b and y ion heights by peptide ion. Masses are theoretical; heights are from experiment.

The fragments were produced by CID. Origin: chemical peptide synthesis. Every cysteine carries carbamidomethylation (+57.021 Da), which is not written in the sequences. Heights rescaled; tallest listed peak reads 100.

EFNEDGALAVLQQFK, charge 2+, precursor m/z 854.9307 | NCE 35
(277.12 1) b(2)
(294.18 6) y(2)
(391.16 1) b(3)
(422.24 15) y(3)
(509.31 1) y(9)^2
(520.20 2) b(4)
(550.30 42) y(4)
(595.33 2) y(11)^2
(635.23 7) b(5)
(663.38 100) y(5)
(692.25 5) b(6)
(716.88 15) y(13)^2
(762.45 69) y(6)
(763.29 41) b(7)
(790.41 1) y(14)^2
(833.49 80) y(7)
(876.37 17) b(8)
(946.57 49) y(8)
(947.41 42) b(9)
(1017.61 8) y(9)
(1046.48 40) b(10)
(1074.63 20) y(10)
(1159.56 28) b(11)
(1189.66 19) y(11)
(1287.62 10) b(12)
(1318.70 4) y(12)
(1415.68 6) b(13)
(1432.74 2) y(13)
(1562.75 10) b(14)

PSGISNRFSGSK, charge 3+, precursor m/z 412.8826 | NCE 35
(146.09 1) y(3)^2
(147.11 2) y(1)
(185.09 5) b(2)
(189.60 1) y(4)^2
(234.14 1) y(2)
(242.11 2) b(3)
(263.14 1) y(5)^2
(291.17 1) y(3)
(341.19 1) y(6)^2
(355.20 2) b(4)
(356.69 2) b(7)^2
(378.20 2) y(4)
(398.21 4) y(7)^2
(430.22 1) b(8)^2
(441.73 6) y(8)^2
(442.23 4) b(5)
(473.74 1) b(9)^2
(498.27 5) y(9)^2
(502.25 2) b(10)^2
(525.27 4) y(5)
(526.78 30) y(10)^2
(545.77 5) b(11)^2
(570.29 100) y(11)^2
(681.37 1) y(6)
(712.37 1) b(7)
(795.41 1) y(7)
(859.44 1) b(8)
(882.44 1) y(8)
(946.47 1) b(9)
(995.53 1) y(9)
(1003.50 1) b(10)

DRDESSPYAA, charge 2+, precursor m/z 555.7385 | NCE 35
(161.09 1) y(2)
(272.14 1) b(2)
(302.12 1) b(5)^2
(324.16 1) y(3)
(387.16 1) b(3)
(394.16 1) b(7)^2
(421.21 14) y(4)
(475.70 6) b(8)^2
(498.23 2) y(9)^2
(508.24 2) y(5)
(511.21 100) b(9)^2
(516.20 1) b(4)
(595.27 1) y(6)
(603.24 3) b(5)
(690.27 18) b(6)
(724.31 1) y(7)
(787.32 1) b(7)
(839.34 1) y(8)
(950.39 13) b(8)
(995.44 1) y(9)
(1021.42 1) b(9)

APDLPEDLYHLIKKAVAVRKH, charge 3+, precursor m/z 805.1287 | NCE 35
(270.17 1) y(4)^2
(284.12 4) b(3)
(284.17 4) y(2)
(355.23 1) y(6)^2
(397.21 4) b(4)
(440.27 1) y(3)
(454.79 1) y(8)^2
(494.26 1) b(5)
(539.34 2) y(4)
(575.38 1) y(10)^2
(576.27 1) b(10)^2
(610.38 3) y(5)
(623.30 2) b(6)
(632.81 2) b(11)^2
(689.36 1) b(12)^2
(700.45 3) y(12)^2
(709.45 4) y(6)
(738.33 3) b(7)
(753.40 7) b(13)^2
(780.48 6) y(7)
(781.99 17) y(13)^2
(817.45 1) b(14)^2
(838.53 5) y(14)^2
(851.41 1) b(8)
(852.97 3) b(15)^2
(896.04 6) y(15)^2
(902.50 4) b(16)^2
(908.58 4) y(8)
(938.02 2) b(17)^2
(960.56 4) y(16)^2
(987.56 1) b(18)^2
(1009.09 100) y(17)^2
(1014.48 1) b(9)
(1036.67 3) y(9)
(1065.61 5) b(19)^2
(1065.63 5) y(18)^2
(1123.14 11) y(19)^2
(1129.65 13) b(20)^2
(1149.76 1) y(10)
(1151.54 1) b(10)
(1171.67 1) y(20)^2
(1262.84 1) y(11)
(1264.62 1) b(11)
(1377.70 1) b(12)
(1399.90 1) y(12)
(1505.80 1) b(13)
(1562.96 1) y(13)
(1633.89 1) b(14)
(1974.11 1) b(18)

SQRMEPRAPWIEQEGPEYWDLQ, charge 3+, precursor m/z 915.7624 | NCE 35
(260.16 1) y(2)
(365.17 1) b(6)^2
(372.20 1) b(3)
(375.19 2) y(3)
(443.22 2) b(7)^2
(478.74 4) b(8)^2
(503.24 1) b(4)
(527.27 1) b(9)^2
(561.27 6) y(4)
(620.31 6) b(10)^2
(632.28 6) b(5)
(676.85 31) b(11)^2
(724.33 6) y(5)
(729.33 3) b(6)
(741.37 23) b(12)^2
(805.40 22) b(13)^2
(853.37 1) y(6)
(869.92 51) b(14)^2
(885.44 1) b(7)
(898.43 12) b(15)^2
(946.96 1) b(16)^2
(950.43 6) y(7)
(1007.45 14) y(8)
(1011.48 38) b(17)^2
(1053.53 1) b(9)
(1057.50 7) y(17)^2
(1093.01 59) b(18)^2
(1122.02 1) y(18)^2
(1136.49 6) y(9)
(1186.05 36) b(19)^2
(1187.54 9) y(19)^2
(1239.61 1) b(10)
(1243.56 65) b(20)^2
(1264.55 4) y(10)
(1265.59 5) y(20)^2
(1300.11 100) b(21)^2
(1329.62 1) y(21)^2
(1393.59 5) y(11)
(1481.73 1) b(12)
(1506.67 2) y(12)
(1692.75 1) y(13)
(1738.83 1) b(14)
(1789.81 1) y(14)
(1860.84 1) y(15)

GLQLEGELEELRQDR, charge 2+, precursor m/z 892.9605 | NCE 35
(290.15 1) y(2)
(299.17 2) b(3)
(412.26 3) b(4)
(418.20 5) y(3)
(473.24 2) y(7)^2
(529.78 11) y(8)^2
(541.30 6) b(5)
(574.31 2) y(4)
(594.30 3) y(9)^2
(598.32 2) b(6)
(622.82 58) y(10)^2
(684.36 1) b(12)^2
(687.34 15) y(11)^2
(687.39 15) y(5)
(727.36 8) b(7)
(743.88 8) y(12)^2
(805.90 5) b(14)^2
(807.91 9) y(13)^2
(816.43 8) y(6)
(840.45 4) b(8)
(864.45 100) y(14)^2
(945.47 3) y(7)
(969.49 4) b(9)
(1058.56 6) y(8)
(1098.53 4) b(10)
(1187.60 1) y(9)
(1211.62 3) b(11)
(1244.62 3) y(10)
(1367.72 11) b(12)
(1373.67 1) y(11)
(1486.75 1) y(12)
(1495.78 2) b(13)
(1610.80 61) b(14)
(1614.81 1) y(13)

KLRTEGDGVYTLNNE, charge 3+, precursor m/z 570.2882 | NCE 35
(242.19 1) b(2)
(250.17 1) b(4)^2
(262.10 7) y(2)
(314.69 1) b(5)^2
(343.20 1) b(6)^2
(376.15 7) y(3)
(400.72 3) b(7)^2
(429.23 1) b(8)^2
(478.76 25) b(9)^2
(489.23 3) y(4)
(499.34 1) b(4)
(560.29 38) b(10)^2
(590.28 3) y(5)
(610.82 20) b(11)^2
(628.38 1) b(5)
(667.36 41) b(12)^2
(685.40 1) b(6)
(724.38 100) b(13)^2
(734.34 2) y(13)^2
(753.34 3) y(6)
(781.40 85) b(14)^2
(790.88 2) y(14)^2
(800.43 1) b(7)
(852.41 1) y(7)
(909.43 1) y(8)
(956.52 1) b(9)
(1024.46 1) y(9)

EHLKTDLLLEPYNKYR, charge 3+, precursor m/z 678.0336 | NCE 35
(267.11 6) b(2)
(290.66 1) y(4)^2
(338.18 3) y(2)
(372.20 3) y(5)^2
(380.19 8) b(3)
(419.23 1) b(7)^2
(420.72 88) y(6)^2
(466.28 13) y(3)
(485.24 5) y(7)^2
(508.29 2) b(4)
(532.31 7) b(9)^2
(541.79 11) y(8)^2
(580.32 13) y(4)
(596.83 14) b(10)^2
(598.33 7) y(9)^2
(609.34 3) b(5)
(645.36 4) b(11)^2
(654.87 14) y(10)^2
(712.38 8) y(11)^2
(724.36 6) b(6)
(743.38 9) y(5)
(762.91 37) y(12)^2
(783.91 1) b(13)^2
(826.95 60) y(13)^2
(837.45 3) b(7)
(840.44 100) y(6)
(847.96 3) b(14)^2
(883.50 86) y(14)^2
(929.49 4) b(15)^2
(950.53 8) b(8)
(969.48 26) y(7)
(1063.61 5) b(9)
(1082.56 9) y(8)
(1192.66 6) b(10)
(1195.65 1) y(9)
(1524.81 1) y(12)

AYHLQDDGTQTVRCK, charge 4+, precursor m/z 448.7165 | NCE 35
(147.11 1) y(1)
(154.08 1) y(2)^2
(155.09 1) y(3)^3
(188.11 1) y(4)^3
(232.13 1) y(3)^2
(235.11 2) b(2)
(243.13 2) b(4)^2
(264.48 1) y(6)^3
(281.66 1) y(4)^2
(307.14 14) y(2)
(307.16 14) b(5)^2
(317.17 2) y(8)^3
(332.18 1) y(5)^2
(355.51 2) y(9)^3
(364.67 18) b(6)^2
(372.17 7) b(3)
(393.85 5) y(10)^3
(396.21 12) y(6)^2
(422.19 31) b(7)^2
(463.24 1) y(3)
(474.23 3) y(12)^3
(475.25 100) y(8)^2
(485.25 5) b(4)
(495.91 1) b(13)^3
(501.22 2) b(9)^2
(519.92 21) y(13)^3
(532.76 48) y(9)^2
(549.25 2) b(14)^3
(562.31 8) y(4)
(565.25 2) b(10)^2
(574.27 46) y(14)^3
(590.27 49) y(10)^2
(613.31 10) b(5)
(654.30 3) y(11)^2
(663.36 3) y(5)
(665.31 1) b(12)^2
(728.34 3) b(6)
(743.36 1) b(13)^2
(791.42 1) y(6)
(843.36 1) b(7)
(900.38 1) b(8)
(949.49 1) y(8)
(1001.43 1) b(9)

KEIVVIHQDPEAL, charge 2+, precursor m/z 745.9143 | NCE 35
(258.14 3) b(2)
(332.18 1) y(3)
(341.73 2) b(6)^2
(371.23 6) b(3)
(410.26 1) b(7)^2
(429.23 44) y(4)
(470.30 10) b(4)
(474.29 1) b(8)^2
(511.27 1) y(9)^2
(531.80 3) b(9)^2
(544.26 6) y(5)
(569.37 19) b(5)
(580.33 3) b(10)^2
(617.35 2) y(11)^2
(644.85 35) b(11)^2
(672.32 28) y(6)
(680.37 100) b(12)^2
(682.45 37) b(6)
(809.38 41) y(7)
(819.51 16) b(7)
(922.46 24) y(8)
(947.57 11) b(8)
(1021.53 16) y(9)
(1062.59 84) b(9)
(1120.60 9) y(10)
(1159.65 1) b(10)
(1233.68 7) y(11)
(1288.69 1) b(11)
(1359.73 1) b(12)
(1362.73 5) y(12)

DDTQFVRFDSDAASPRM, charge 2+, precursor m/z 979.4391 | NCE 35
(306.16 1) y(2)
(403.21 2) y(3)
(460.17 1) b(4)
(475.21 1) y(9)^2
(490.24 2) y(4)
(505.24 1) b(8)^2
(561.28 2) y(5)
(606.27 1) b(10)^2
(607.24 2) b(5)
(626.79 1) y(11)^2
(632.32 56) y(6)
(663.78 1) b(11)^2
(676.32 2) y(12)^2
(699.30 3) b(12)^2
(706.30 1) b(6)
(747.35 2) y(7)
(749.86 1) y(13)^2
(778.34 6) b(14)^2
(813.89 8) y(14)^2
(834.38 32) y(8)
(862.41 6) b(7)
(864.41 100) y(15)^2
(904.91 11) b(16)^2
(921.93 43) y(16)^2
(949.40 11) y(9)
(1009.47 3) b(8)
(1096.47 16) y(10)
(1124.50 31) b(9)
(1211.53 5) b(10)
(1326.56 50) b(11)
(1351.64 1) y(12)
(1397.60 2) b(12)
(1468.63 1) b(13)
(1555.67 4) b(14)
(1626.77 1) y(14)

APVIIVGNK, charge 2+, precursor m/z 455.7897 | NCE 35
(147.11 1) y(1)
(169.10 19) b(2)
(209.13 1) y(4)^2
(261.16 2) y(2)
(268.17 17) b(3)
(318.18 18) y(3)
(322.21 1) y(6)^2
(371.74 9) y(7)^2
(381.25 23) b(4)
(417.25 25) y(4)
(420.27 100) y(8)^2
(494.33 19) b(5)
(530.33 62) y(5)
(593.40 15) b(6)
(643.41 64) y(6)
(650.42 2) b(7)
(742.48 48) y(7)
(764.47 2) b(8)
(839.53 3) y(8)

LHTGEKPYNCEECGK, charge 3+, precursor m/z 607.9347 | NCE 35
(182.59 1) y(3)^2
(204.13 1) y(2)
(205.11 1) b(4)^2
(247.11 1) y(4)^2
(251.15 29) b(2)
(352.20 6) b(3)
(364.16 5) y(3)
(382.21 1) b(7)^2
(391.64 1) y(6)^2
(409.22 1) b(4)
(463.74 1) b(8)^2
(493.21 3) y(4)
(530.20 1) y(8)^2
(538.26 1) b(5)
(578.72 8) y(9)^2
(622.25 1) y(5)
(642.77 6) y(10)^2
(665.30 1) b(11)^2
(666.36 1) b(6)
(707.29 1) y(11)^2
(729.82 2) b(12)^2
(735.80 50) y(12)^2
(763.41 1) b(7)
(782.28 4) y(6)
(786.33 100) y(13)^2
(809.83 1) b(13)^2
(838.35 5) b(14)^2
(854.86 1) y(14)^2
(896.32 2) y(7)
(926.47 1) b(8)
(1040.52 1) b(9)
(1059.39 1) y(8)
(1156.44 5) y(9)
(1284.53 1) y(10)
(1413.58 1) y(11)

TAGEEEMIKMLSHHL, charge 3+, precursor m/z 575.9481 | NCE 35
(173.09 2) b(2)
(203.61 1) y(3)^2
(230.11 1) b(3)
(247.13 1) y(4)^2
(269.16 1) y(2)
(303.67 1) y(5)^2
(359.16 1) b(4)
(369.19 1) y(6)^2
(406.22 1) y(3)
(433.24 1) y(7)^2
(489.78 1) y(8)^2
(493.25 2) y(4)
(495.23 1) b(9)^2
(555.30 2) y(9)^2
(560.75 1) b(10)^2
(606.34 1) y(5)
(617.24 1) b(6)
(617.30 1) b(11)^2
(619.82 1) y(10)^2
(660.81 1) b(12)^2
(684.34 6) y(11)^2
(729.34 1) b(13)^2
(737.38 1) y(6)
(748.87 4) y(12)^2
(777.38 100) y(13)^2
(797.87 1) b(14)^2
(812.89 8) y(14)^2
(861.37 1) b(8)
(865.47 1) y(7)
(978.56 1) y(8)
(989.46 1) b(9)
(1109.60 1) y(9)
(1120.50 1) b(10)
(1233.59 1) b(11)
(1320.62 1) b(12)
(1367.68 1) y(11)
(1457.68 1) b(13)